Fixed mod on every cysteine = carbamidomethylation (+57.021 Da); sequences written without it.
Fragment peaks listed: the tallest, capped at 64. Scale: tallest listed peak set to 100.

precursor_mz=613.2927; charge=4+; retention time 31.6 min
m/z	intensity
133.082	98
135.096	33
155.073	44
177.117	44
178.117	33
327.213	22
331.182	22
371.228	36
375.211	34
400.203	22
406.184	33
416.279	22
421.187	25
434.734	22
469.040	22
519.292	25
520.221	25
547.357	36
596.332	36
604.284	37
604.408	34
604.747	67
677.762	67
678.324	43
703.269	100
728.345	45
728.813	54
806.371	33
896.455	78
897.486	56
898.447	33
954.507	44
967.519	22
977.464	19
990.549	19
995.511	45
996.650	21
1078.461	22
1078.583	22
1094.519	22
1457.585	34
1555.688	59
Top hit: YVHPQTGLVTFEDFIHCCAR, 90%
Modifications: only the fixed ones
Elemental formula: C109H160N30O31S2
Bonds covered: 8 of 19
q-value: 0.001
Measured neutral mass: 2449.142 Da
Matched peaks: int. TGLV at 371.228 | b3+ at 400.203 | y3+ at 406.184 | b12-NH3++ at 678.324 | y5+ at 703.269 | b8+ at 896.455 | y16++ at 977.464 | b9+ at 995.511 | y8+ at 1078.461 | b10-H2O+ at 1078.583 | y18++ at 1094.519

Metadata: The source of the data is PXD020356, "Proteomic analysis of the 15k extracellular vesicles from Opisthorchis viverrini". Source species: Opisthorchis viverrini. The proteins were cleaved with trypsin. The instrument used was TripleTOF 6600.